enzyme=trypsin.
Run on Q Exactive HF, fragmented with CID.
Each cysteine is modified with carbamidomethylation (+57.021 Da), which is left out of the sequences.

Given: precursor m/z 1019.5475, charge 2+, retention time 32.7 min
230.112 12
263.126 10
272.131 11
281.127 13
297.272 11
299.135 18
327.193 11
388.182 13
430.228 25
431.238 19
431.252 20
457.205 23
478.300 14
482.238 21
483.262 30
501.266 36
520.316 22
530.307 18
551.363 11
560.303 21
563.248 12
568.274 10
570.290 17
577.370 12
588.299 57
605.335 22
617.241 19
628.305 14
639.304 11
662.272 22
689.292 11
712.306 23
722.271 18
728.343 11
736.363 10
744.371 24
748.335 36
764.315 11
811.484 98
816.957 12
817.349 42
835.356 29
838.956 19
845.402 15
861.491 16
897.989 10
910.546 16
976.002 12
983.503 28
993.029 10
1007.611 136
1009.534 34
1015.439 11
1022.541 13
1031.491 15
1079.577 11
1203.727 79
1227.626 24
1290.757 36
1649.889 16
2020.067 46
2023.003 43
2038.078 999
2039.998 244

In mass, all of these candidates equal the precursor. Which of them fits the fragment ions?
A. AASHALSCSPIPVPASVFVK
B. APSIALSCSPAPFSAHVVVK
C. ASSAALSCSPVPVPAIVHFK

The answer is C.

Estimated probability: 0.99
Labelled peaks: 431.238 y3; 530.307 y4; 811.484 y7; 910.546 y8; 1007.611 y9; 1203.727 y11; 1290.757 y12; 388.182 b5; 501.266 b6; 588.299 b7; 748.335 b8; 835.356 b9; 1031.491 b11; 1227.626 b13; 816.957 y15-H2O^2; 299.135 b4-H2O; 483.262 b6-H2O; 570.290 b7-H2O; 817.349 b9-H2O; 560.303 a7; 2038.078 prec; 230.112 int SAA; 478.300 int PVPAI; 577.370 int PVPAIV